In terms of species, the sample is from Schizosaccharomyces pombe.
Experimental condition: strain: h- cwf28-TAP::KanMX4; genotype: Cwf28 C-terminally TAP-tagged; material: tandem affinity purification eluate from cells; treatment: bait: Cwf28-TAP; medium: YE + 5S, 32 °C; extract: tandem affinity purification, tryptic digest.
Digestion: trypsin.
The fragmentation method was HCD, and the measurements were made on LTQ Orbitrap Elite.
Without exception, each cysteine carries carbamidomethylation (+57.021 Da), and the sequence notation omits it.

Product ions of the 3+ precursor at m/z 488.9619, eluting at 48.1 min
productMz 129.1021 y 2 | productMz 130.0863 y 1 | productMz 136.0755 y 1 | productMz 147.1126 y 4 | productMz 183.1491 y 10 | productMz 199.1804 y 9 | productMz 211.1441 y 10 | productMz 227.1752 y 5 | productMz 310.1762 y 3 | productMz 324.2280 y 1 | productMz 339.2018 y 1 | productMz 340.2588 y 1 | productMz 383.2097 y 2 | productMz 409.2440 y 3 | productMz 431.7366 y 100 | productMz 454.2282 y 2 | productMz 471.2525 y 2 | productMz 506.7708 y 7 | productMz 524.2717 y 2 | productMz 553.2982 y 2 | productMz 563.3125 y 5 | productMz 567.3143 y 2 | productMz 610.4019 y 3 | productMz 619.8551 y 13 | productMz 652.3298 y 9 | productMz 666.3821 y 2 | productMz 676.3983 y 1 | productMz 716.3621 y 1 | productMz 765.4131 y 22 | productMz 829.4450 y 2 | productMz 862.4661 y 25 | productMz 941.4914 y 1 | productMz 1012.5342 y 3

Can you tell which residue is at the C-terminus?
That is lysine (K).

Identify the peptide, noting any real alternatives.
#1 LILIAGNCPPLRK (prob. 99%)

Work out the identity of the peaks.
m/z 129.1021: y1-H2O
m/z 130.0863: y1-NH3
m/z 147.1126: y1
m/z 199.1804: a2
m/z 227.1752: b2
m/z 340.2588: b3
m/z 471.2525: y8++
m/z 506.7708: y9++
m/z 563.3125: y10++
m/z 610.4019: y5
m/z 619.8551: y11++
m/z 676.3983: y12++
m/z 941.4914: y8
m/z 1012.5342: y9